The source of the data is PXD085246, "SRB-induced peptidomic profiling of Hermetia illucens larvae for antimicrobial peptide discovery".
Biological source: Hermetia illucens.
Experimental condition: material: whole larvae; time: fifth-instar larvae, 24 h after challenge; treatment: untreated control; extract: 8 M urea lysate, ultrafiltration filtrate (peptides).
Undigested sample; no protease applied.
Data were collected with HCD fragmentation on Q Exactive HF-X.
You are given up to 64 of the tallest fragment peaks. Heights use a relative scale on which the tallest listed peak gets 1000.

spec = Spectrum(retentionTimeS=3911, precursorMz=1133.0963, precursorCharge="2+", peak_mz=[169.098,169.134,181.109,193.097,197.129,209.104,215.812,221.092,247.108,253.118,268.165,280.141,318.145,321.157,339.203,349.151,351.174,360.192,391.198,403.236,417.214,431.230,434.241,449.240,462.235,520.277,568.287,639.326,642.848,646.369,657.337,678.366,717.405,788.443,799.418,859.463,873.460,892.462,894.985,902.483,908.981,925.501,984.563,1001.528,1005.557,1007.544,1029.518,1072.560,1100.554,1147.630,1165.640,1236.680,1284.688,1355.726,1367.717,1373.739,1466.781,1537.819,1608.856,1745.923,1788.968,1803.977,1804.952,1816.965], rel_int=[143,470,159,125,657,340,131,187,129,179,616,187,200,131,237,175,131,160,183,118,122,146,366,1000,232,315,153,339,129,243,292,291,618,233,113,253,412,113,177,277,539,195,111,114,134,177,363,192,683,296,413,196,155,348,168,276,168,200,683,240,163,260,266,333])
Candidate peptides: {"GYLGAPYGLHAPAVVAAHAPVAY": "99%"}
Modifications: none
Molecular formula: C108H157N27O27
Calculated monoisotopic mass: 2264.1742 Da
Bonds covered: 13 of 22
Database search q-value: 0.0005
Taxon: Hermetia illucens
Neutral mass: 2264.178 Da
Fragment matches: y2 +AY = 253.118 | y4 +PV = 449.240 | y5 +A = 520.277 | y6 +H = 657.337 | y8 +AA = 799.418 | y12 = 1165.640 | y13 +A = 1236.680 | y14 +H = 1373.739 | y18 = 1803.977 | y18 2+ = 902.483 | b2 +GY = 221.092 | b4 +LG = 391.198 | b5 +A = 462.235 | b9 = 892.462 | b10 +H = 1029.518 | b11 +A = 1100.554 | b14 +PAV = 1367.717 | b15 +V = 1466.781 | b16 +A = 1537.819 | b17 +A = 1608.856 | b18 +H = 1745.923 | b18 2+ = 873.460 | b19 +A = 1816.965 | b19 2+ = 908.981 | y4-H2O = 431.230 | a2 = 193.097 | a5 = 434.241 | a10 = 1001.528 | a11 = 1072.560 | a19 = 1788.968 | int AP = 169.098 | int PV-CO = 169.134 | int HA-CO = 181.109 | int PV = 197.129 | int HA = 209.104 | int PAV = 268.165 | int AAH = 280.141 | int PYG = 318.145 | int LGAP = 339.203 | int PYGLH = 568.287 | int PYGLHA = 639.326